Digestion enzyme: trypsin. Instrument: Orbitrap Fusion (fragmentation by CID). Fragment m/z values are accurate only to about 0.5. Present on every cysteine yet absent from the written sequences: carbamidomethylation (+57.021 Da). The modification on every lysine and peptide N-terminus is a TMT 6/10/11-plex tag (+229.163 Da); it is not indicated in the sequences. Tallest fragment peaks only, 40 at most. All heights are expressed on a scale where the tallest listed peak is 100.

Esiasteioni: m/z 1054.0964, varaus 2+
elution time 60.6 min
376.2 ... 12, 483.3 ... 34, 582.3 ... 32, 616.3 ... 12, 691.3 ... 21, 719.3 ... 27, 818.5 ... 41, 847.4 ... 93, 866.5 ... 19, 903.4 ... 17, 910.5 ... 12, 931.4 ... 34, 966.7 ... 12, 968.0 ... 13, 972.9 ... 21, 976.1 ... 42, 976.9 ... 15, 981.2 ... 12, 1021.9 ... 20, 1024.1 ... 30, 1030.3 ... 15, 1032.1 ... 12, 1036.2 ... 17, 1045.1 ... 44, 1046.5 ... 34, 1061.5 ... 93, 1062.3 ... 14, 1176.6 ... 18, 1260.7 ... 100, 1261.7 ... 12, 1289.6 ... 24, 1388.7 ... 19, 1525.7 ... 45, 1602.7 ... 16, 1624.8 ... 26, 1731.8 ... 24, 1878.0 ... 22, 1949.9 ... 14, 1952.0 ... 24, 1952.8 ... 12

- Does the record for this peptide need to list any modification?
  No modification to report.

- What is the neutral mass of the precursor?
  With 1.00728 as the proton mass, (m/z − 1.00728) × 2 = 2106.178 Da.

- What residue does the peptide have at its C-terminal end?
  K, lysine.

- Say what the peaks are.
  376.2 [y1 +K], 691.3 [y4 +GEE], 847.4 [y5 +R], 1061.5 [y7 +VD], 1176.6 [y8 +D], 1289.6 [y9 +I], 1388.7 [y10 +V], 1525.7 [y11 +H], 1624.8 [y12 +V], 483.3 [b3 +PGV], 582.3 [b4 +V], 719.3 [b5 +H], 818.5 [b6 +V], 931.4 [b7 +I], 1046.5 [b8 +D], 1260.7 [b10 +VD], 1602.7 [b13 +RGE], 1731.8 [b14 +E], 866.5 [b14++], 616.3 [y3-H2O], 1045.1 [parent-H2O++], 1062.3 [y7 13C], 1261.7 [b10 13C]

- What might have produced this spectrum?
  1) PGVVHVIDVDRGEEK (0.99)

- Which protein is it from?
  Aquaporin-4 (AQP4, P55087), residues 296 to 310.

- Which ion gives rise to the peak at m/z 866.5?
  Ion: b14++. m/z: 866.5. Corresponds to the first 14 residues (PGVVHVIDVDRGEE), charge 2+.